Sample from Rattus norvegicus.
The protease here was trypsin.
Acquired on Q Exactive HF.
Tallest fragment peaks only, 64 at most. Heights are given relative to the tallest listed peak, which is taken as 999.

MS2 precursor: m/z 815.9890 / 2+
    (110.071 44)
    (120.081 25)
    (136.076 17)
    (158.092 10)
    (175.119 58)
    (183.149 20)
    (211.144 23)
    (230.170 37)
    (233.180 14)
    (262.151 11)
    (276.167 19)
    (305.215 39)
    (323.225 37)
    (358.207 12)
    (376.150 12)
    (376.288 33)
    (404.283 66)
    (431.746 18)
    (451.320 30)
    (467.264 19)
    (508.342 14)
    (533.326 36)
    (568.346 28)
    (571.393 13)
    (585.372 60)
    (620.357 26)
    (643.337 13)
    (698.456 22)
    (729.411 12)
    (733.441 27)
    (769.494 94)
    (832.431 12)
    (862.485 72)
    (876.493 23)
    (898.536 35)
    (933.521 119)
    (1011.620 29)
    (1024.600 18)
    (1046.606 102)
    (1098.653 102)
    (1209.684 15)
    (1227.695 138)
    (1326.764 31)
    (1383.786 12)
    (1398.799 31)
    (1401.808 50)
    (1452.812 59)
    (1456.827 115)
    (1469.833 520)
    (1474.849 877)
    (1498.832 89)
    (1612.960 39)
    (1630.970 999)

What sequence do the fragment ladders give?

The precursor ion (m/z 815.9890, charge 2+) has a neutral mass of 1629.963 Da.

Starting from water plus a proton (19.018), the y series reads from the C-terminus:
y1 175.119: +156.101 = R
y2 262.151: +87.032 = S
y? 585.372: +323.221 = a gap (residues unknown)
y? 698.456: +113.084 = L/I
y? 769.494: +71.038 = A
y? 898.536: +129.042 = E
y? 1011.620: +113.084 = L/I
y? 1098.653: +87.033 = S
y? 1227.695: +129.042 = E
From the last y ion to the whole peptide (MH+): 403.28 = V with the terminal +304.21

For the b series, read from the N-terminus and start from a proton (1.007):
b1 404.283: +403.276 = V with the terminal +304.21
b2 533.326: +129.043 = E
b3 620.357: +87.031 = S
b4 733.441: +113.084 = L/I
b5 862.485: +129.044 = E
b6 933.521: +71.036 = A
b7 1046.606: +113.085 = L/I

Combined: (+304.21)-VESLEAL{323.221}SR. These steps give only the mass of each gap. L is written for L/I.

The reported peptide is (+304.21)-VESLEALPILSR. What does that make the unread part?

PIL accounts for the 323.221 gap (calc. 323.221).
Total: 1629.963 Da calculated, 1629.963 Da from the precursor.

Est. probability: 0.99
Identified fragments: y1 +R at 175.119, y2 +S at 262.151, y5 +PIL at 585.372, y6 +L at 698.456, y7 +A at 769.494, y8 +E at 898.536, y9 +L at 1011.620, y10 +S at 1098.653, y11 +E at 1227.695, b1 +(+304.21)-V at 404.283, b2 +E at 533.326, b3 +S at 620.357, b4 +L at 733.441, b5 +E at 862.485, b6 +A at 933.521, b7 +L at 1046.606, y1-NH3 at 158.092, y3-NH3 at 358.207, y5-NH3 at 568.346, y11-H2O at 1209.684, a1 at 376.288, parent at 1630.970, intact tag at 305.215